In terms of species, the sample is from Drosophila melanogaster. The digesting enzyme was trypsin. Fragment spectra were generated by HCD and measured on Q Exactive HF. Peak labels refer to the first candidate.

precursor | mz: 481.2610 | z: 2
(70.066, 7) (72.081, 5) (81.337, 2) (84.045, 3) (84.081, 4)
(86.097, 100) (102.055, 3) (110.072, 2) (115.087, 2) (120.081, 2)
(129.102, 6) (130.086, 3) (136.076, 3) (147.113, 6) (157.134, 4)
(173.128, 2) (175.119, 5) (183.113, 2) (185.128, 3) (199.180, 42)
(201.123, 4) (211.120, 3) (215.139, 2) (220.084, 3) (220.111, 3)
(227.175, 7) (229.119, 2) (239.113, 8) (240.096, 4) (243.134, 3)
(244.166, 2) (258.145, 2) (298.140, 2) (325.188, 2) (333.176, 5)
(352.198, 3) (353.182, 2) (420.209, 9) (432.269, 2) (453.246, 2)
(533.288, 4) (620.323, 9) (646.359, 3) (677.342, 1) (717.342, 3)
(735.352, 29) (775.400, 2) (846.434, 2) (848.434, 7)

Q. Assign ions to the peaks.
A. immonium E-H2O 84.05 | immonium K-NH3 84.08 | immonium L/I 86.10 | immonium E 102.06 | y1-H2O 129.10 | y1-NH3 130.09 | y1 147.11 | int SL-CO 173.13 | int SL-H2O 183.11 | a2 199.18 | int SL 201.12 | b2 227.18 | int LD 229.12 | y2-H2O 258.15 | y3 333.18 | y4 420.21 | y5 533.29 | y6 620.32 | y7-H2O 717.34 | y7 735.35 | y8 848.43

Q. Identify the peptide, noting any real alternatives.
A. LLDSLSGEK (confident)

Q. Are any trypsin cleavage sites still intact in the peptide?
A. None.

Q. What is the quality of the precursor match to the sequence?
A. We calculate m/z 481.2637, so the error is -5.5 ppm.

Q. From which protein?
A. Myosin heavy chain, muscle (Mhc, P05661), residues 886 to 894 (shared; other genes: 2).

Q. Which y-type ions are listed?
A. y1, y3, y4, y5, y6, y7 and y8.